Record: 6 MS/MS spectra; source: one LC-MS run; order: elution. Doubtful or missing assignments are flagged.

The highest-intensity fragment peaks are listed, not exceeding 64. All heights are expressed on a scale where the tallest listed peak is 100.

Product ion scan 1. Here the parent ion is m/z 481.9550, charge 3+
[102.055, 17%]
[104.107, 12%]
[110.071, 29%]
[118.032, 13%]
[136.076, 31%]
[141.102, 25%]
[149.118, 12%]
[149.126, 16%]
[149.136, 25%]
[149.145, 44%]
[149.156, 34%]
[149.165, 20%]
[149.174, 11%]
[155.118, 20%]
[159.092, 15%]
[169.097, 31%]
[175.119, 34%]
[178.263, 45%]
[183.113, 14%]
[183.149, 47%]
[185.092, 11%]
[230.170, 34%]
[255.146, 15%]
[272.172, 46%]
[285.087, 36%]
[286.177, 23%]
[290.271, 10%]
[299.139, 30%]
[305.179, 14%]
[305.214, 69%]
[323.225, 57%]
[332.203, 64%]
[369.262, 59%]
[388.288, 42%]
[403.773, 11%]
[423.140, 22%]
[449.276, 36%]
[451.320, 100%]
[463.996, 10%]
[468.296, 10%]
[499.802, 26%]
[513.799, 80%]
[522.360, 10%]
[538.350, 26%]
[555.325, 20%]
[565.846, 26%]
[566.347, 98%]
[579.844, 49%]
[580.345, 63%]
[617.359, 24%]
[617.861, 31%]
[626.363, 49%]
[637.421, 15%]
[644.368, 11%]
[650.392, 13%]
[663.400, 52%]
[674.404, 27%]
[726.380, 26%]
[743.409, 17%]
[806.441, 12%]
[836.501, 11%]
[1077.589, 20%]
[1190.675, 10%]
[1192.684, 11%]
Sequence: not identified

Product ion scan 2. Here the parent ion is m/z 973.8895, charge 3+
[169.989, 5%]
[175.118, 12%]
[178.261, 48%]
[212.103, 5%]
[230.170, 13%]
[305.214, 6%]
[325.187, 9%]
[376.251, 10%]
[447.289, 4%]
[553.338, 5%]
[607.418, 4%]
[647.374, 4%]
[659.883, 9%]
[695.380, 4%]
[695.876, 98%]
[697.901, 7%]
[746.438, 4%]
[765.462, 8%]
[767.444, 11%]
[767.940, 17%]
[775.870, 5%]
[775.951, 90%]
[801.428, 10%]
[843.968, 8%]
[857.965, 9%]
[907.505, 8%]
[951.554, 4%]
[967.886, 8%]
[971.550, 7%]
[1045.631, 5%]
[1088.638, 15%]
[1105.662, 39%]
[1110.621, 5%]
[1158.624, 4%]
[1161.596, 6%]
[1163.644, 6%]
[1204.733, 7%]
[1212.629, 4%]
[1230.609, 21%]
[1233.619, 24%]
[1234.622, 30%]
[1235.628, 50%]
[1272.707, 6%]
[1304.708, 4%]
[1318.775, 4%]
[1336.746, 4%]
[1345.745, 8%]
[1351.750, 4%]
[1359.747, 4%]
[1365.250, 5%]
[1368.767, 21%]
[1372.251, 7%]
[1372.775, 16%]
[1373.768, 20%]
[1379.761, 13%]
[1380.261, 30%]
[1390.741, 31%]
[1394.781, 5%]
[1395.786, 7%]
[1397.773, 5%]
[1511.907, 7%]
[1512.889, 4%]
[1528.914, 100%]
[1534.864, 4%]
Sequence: no confident match

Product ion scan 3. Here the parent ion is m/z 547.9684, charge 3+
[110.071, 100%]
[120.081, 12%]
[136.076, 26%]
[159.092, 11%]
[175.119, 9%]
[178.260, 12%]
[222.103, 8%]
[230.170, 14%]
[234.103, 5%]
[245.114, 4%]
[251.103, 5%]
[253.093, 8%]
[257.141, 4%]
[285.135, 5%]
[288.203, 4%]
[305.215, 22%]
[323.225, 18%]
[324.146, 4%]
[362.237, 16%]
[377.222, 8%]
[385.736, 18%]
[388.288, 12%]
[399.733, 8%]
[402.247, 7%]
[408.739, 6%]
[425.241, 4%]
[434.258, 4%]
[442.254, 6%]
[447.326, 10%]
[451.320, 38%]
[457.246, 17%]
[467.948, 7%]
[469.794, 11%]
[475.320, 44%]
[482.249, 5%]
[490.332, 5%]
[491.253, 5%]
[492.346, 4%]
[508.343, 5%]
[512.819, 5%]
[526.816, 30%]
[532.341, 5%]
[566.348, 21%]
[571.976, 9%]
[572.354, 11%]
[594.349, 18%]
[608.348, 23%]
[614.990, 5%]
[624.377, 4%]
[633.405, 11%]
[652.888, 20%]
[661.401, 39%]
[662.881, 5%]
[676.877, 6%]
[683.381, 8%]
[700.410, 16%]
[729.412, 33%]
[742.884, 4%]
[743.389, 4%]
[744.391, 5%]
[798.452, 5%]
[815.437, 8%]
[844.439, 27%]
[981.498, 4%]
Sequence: none found

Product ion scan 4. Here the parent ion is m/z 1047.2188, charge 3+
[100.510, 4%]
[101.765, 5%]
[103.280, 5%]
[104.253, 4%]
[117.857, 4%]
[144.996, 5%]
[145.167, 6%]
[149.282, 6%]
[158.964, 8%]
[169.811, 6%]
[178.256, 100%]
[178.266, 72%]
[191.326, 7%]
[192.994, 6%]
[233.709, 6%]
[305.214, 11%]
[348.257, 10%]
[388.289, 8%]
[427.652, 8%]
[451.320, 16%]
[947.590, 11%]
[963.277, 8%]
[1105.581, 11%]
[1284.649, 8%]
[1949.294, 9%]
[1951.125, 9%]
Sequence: not identified

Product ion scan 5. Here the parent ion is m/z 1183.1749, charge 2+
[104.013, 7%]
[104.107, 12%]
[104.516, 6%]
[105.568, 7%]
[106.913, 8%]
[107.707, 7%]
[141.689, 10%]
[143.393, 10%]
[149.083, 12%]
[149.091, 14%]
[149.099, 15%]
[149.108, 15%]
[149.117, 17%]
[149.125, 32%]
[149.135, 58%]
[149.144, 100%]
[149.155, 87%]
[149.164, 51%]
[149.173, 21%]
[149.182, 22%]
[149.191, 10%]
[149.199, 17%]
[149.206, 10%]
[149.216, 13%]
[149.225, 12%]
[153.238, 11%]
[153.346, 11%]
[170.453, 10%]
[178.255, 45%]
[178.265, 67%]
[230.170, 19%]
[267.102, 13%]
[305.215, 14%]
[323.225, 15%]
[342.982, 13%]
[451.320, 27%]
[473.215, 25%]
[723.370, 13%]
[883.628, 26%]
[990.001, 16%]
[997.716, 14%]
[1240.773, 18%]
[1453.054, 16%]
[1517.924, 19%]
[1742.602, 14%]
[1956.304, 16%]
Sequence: no confident match

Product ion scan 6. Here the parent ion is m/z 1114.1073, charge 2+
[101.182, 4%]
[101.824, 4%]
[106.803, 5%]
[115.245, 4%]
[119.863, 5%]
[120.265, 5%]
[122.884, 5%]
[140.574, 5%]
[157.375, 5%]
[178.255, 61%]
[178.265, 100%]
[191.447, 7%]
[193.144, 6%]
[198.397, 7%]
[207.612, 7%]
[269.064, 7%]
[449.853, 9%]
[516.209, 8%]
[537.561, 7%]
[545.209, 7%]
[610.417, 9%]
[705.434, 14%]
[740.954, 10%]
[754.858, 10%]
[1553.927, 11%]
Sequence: no confident match

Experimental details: The sample originates from Mus musculus. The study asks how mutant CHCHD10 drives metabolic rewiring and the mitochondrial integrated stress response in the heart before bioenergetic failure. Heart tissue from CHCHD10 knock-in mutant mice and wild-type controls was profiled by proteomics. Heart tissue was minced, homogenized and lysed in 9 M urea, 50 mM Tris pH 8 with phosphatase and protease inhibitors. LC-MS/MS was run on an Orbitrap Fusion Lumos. Sample details: material: heart. Protein cleavage by trypsin. Spectra from Orbitrap Fusion Lumos, fragmentation method HCD.